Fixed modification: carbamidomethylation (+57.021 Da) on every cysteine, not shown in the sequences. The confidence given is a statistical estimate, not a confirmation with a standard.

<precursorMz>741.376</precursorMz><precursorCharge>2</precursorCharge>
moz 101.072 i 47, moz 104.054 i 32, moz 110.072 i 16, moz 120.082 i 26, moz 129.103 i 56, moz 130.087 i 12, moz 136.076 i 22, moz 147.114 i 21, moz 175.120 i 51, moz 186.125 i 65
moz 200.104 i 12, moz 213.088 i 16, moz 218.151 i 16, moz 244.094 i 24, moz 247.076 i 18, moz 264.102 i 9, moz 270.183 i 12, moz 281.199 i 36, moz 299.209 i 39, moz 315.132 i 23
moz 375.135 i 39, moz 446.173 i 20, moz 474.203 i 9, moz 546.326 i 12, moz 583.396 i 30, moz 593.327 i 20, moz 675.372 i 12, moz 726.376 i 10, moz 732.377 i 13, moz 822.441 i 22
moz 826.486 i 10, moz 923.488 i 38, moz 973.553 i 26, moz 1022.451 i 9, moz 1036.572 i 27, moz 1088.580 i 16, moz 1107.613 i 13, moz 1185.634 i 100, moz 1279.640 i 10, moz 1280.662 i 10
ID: MDQALTFENTIAK
Assignment confidence: almost certain, 99%
Mods: none; Matched intensity: 44%; Backbone bonds with an ion: 9 of 12; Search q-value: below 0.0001; From protein: Uridylate kinase (URA6, Q59KZ3); Species: Candida albicans; Observed mass: 1480.737 Da
Annotation:
mz,ion
147.114,y1 +K
218.151,y2 +A
546.326,y5 +NTI
675.372,y6 +E
822.441,y7 +F
923.488,y8 +T
1036.572,y9 +L
1107.613,y10 +A
247.076,b2 +MD
375.135,b3 +Q
446.173,b4 +A
129.103,y1-H2O
130.087,y1-NH3
315.132,DQA internal
101.072,Q immonium
104.054,M immonium
120.082,F immonium

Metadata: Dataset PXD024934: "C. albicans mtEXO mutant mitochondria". Species of origin: Candida albicans. Sample details: material: isolated mitochondria; extract: FASP trypsin digest. Protein digestion was performed with trypsin. Acquired on LTQ Orbitrap Elite with HCD.